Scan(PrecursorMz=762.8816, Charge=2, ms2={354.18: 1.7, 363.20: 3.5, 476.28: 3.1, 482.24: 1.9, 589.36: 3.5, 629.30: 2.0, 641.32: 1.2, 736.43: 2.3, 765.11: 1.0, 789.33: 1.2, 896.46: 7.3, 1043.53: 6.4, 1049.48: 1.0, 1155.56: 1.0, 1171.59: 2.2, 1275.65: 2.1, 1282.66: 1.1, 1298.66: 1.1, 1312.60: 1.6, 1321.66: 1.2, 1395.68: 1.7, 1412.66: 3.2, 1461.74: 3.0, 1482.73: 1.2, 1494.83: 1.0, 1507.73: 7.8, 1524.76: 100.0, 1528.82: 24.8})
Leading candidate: PGAQQFC[+57.0215]FLLSTR (0.99)
Mods: carbamidomethylation on C7 | Monoisotopic mass: 1523.7555 Da | Share of listed intensity explained: 73% | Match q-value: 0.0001 | Stretches of unproven order: P1-Q4, S11-R13
Matched peaks: 354.18 -> b4 | 363.20 -> y3 | 476.28 -> y4 | 482.24 -> b5 | 589.36 -> y5 | 629.30 -> b6 | 641.32 -> y10-H2O^2 | 736.43 -> y6 | 789.33 -> b7 | 896.46 -> y7 | 1043.53 -> y8 | 1049.48 -> b9 | 1171.59 -> y9 | 1524.76 -> precursor

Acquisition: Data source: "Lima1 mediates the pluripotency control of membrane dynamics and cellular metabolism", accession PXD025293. Biological source: Mus musculus. Conditions of this sample: treatment: proximity-dependent biotinylation of Lima1 interactors; extract: anti-biotin antibody enrichment of biotinylated peptides. The digestion used trypsin. Note that the instrument was timsTOF Pro. Charge deconvolution was applied to those fragments whose charge was readable.